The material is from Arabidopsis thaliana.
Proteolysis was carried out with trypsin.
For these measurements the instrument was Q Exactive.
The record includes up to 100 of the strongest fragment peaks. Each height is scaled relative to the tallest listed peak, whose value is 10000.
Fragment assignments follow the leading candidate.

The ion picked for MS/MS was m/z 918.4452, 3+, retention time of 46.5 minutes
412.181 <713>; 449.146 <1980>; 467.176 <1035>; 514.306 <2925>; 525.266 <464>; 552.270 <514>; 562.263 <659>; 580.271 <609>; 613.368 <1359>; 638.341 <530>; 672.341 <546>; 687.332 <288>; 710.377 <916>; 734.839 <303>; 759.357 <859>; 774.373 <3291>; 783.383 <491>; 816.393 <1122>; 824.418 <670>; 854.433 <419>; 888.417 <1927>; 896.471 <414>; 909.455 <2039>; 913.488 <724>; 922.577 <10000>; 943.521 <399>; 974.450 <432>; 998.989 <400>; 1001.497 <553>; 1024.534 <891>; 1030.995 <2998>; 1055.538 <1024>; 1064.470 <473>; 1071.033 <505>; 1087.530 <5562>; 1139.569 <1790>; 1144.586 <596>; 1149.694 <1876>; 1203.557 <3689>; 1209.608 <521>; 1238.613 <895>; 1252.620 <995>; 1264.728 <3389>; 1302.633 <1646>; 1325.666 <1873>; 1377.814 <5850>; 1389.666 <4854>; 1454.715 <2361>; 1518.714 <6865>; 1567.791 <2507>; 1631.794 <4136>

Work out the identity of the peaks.
y6 = 774.373, y7 +N = 888.417, y8 +L = 1001.497, y10 +DS = 1203.557, y11 +V = 1302.633, y12 +S = 1389.666, y13 +E = 1518.714, y14 +I = 1631.794, y14++ = 816.393, y16++ +SV = 909.455, y18++ +NE = 1030.995, y19++ +I = 1087.530, b4 = 467.176, b5 +I = 580.271, y6-CH4SO = 710.377, y7-CH4SO = 824.418, y9-CH4SO = 1024.534, y10-CH4SO = 1139.569, y12-CH4SO = 1325.666, y13-CH4SO = 1454.715, y14-CH4SO = 1567.791, y18-CH4SO++ = 998.989, y19-CH4SO++ = 1055.538, a5 = 552.270

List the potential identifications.
SYSEIINESVIESVDSLNPFM[Oxidation]HAR
Confidence: 0.85
Could also be: SYSEIINESVIESVDSLNPFMH[Oxidation]AR 0.10; SYSEIINESVIESVDSLNP[Oxidation]FMHAR 0.05
Positional isomers that this scan does not fully resolve.

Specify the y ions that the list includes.
y6, y7, y8, y10, y11, y12, y13, y14, y16, y18 and y19.

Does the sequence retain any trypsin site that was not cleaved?
There are none.